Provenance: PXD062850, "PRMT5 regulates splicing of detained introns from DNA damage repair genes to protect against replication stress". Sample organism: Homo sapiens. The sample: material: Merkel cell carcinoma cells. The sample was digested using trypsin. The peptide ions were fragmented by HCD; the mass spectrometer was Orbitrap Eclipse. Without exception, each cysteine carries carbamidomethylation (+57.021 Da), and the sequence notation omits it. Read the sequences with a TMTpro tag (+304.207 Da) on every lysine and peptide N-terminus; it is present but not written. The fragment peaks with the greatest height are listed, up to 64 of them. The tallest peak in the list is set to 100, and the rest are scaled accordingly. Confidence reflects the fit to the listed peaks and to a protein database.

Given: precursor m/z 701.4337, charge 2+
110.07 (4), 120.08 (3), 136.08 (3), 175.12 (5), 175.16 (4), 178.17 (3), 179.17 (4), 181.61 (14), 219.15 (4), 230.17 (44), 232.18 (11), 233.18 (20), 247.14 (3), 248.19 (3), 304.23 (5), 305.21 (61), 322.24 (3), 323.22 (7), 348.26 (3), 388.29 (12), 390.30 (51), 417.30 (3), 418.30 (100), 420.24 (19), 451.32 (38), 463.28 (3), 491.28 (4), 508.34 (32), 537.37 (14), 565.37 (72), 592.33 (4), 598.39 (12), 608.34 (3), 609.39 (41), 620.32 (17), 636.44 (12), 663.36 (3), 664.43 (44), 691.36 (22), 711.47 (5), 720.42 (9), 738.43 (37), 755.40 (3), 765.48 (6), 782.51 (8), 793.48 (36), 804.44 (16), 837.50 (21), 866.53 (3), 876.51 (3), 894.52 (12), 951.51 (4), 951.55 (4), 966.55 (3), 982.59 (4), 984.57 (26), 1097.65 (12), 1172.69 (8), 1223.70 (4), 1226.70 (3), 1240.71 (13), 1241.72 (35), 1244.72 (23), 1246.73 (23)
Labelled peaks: 451.32 (y_1 +K), 508.34 (y_2 +G), 609.39 (y_3 +T), 738.43 (y_4 +E), 837.50 (y_5 +V), 984.57 (y_6 +F), 418.30 (b_1 +L), 565.37 (b_2 +F), 664.43 (b_3 +V), 793.48 (b_4 +E), 894.52 (b_5 +T), 951.55 (b_6 +G), 720.42 (y_4-H2O), 966.55 (y_6-H2O), 876.51 (b_5-H2O), 390.30 (a_1), 537.37 (a_2), 636.44 (a_3), 765.48 (a_4), 866.53 (a_5), 219.15 (int. FV-CO), 247.14 (int. FV), 120.08 (imm. F), 305.21 (intact tag)
Leading candidate: LFVETGK
Estimated probability: 0.99
Modified residues: only the fixed ones
Monoisotopic mass: 1400.8524 Da
Explained intensity: 62%
Bond coverage: 6 of 6
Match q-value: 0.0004
Protein: Small ribosomal subunit protein mS23 (MRPS23, Q9Y3D9)
Position in protein: 117-123
Organism: Homo sapiens
Observed mass: 1400.853 Da
Stretches of unproven order: none
Probably mixed in: DAEALFK (2+, m/z 701.42): 491.28 (b_2), 598.39 (y_2), 620.32 (b_3), 691.36 (b_4), 711.47 (y_3), 782.51 (y_4), 804.44 (b_5), 951.51 (b_6), 982.59 (y_6)